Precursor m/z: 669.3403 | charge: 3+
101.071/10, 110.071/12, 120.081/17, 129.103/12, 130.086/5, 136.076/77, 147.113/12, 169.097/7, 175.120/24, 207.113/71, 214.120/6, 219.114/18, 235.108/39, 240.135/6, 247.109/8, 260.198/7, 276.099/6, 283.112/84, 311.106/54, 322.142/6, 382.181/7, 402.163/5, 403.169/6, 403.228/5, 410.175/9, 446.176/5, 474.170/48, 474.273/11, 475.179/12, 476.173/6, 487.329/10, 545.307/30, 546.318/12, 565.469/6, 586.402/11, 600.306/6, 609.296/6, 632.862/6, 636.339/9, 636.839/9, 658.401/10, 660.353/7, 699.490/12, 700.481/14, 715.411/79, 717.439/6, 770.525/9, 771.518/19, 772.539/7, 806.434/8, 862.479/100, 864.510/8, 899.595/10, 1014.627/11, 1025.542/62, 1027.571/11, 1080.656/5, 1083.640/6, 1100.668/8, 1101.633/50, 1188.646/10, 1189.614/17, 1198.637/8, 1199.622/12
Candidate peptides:
- [Acetyl]-KPFGSKMYYFGIAALDR, medium
- KPFGSK[Acetyl]MYYFGIAALDR, very low
Localization is not certain.
From protein: CCR4-NOT transcription complex subunit 1 (CNOT1, A5YKK6)
Residues: 944-960
Observed mass: 2004.999 Da
Peak identities (best match):
175.120,y1
403.228,y3
474.273,y4
545.307,y5
715.411,y7
862.479,y8
1025.542,y9
120.081,imm(F)
136.076,imm(Y)

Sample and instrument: The biological source of the sample is Homo sapiens. Proteins were proteolysed with trypsin. These are HCD spectra.